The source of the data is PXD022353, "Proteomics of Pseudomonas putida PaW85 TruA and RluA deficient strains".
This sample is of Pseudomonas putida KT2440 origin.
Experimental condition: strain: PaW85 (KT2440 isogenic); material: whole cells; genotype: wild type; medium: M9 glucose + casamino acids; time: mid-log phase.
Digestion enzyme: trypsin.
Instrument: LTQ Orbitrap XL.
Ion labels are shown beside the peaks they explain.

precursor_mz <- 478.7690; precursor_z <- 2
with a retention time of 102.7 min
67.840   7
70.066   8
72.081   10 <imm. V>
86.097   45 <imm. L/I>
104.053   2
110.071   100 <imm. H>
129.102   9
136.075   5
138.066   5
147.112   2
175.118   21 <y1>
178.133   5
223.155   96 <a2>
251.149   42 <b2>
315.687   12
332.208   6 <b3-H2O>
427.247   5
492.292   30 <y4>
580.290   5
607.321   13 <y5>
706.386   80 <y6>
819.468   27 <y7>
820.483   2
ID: HIVDGFLR (very high, 99%)
PTMs: none | Error: -0.5 ppm | Explained intensity: 88% | Backbone bonds with an ion: 5 of 7 | Taxon: Pseudomonas putida | Observed mass: 955.523 Da